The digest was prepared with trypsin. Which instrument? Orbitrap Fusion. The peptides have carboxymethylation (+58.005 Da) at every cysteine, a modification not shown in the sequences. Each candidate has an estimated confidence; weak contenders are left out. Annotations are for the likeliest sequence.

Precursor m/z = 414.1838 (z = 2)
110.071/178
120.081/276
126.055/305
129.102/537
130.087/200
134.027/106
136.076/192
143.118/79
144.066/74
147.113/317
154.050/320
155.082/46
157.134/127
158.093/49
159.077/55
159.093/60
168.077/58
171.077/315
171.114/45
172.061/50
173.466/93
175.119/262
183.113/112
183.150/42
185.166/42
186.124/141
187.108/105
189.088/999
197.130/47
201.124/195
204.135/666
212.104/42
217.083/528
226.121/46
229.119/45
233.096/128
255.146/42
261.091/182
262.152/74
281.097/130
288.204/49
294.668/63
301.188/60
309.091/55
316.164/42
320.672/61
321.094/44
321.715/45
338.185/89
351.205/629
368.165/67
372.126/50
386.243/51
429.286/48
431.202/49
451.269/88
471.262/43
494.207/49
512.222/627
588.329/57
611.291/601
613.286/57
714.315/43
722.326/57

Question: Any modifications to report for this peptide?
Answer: The answer is no.

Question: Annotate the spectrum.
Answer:
- F immonium, 120.08
- y1-H2O, 129.10
- y1-NH3, 130.09
- y1, 147.11
- y2-H2O, 186.12
- y2-NH3, 187.11
- a2, 189.09
- internal EV-CO, 201.12
- y2, 204.14
- b2, 217.08
- internal EV, 229.12
- internal VC-CO, 233.10
- internal VC, 261.09
- internal CF-CO, 281.10
- internal CF, 309.09
- y3, 351.21
- y4-H2O, 494.21
- y4, 512.22
- y5, 611.29
- y6-H2O, 722.33

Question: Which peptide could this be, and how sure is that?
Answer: SEVCFGK 99%

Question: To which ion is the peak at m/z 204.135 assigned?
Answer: m/z 204.135 is assigned as y2, that is, the last 2 residues (GK), charge 1+.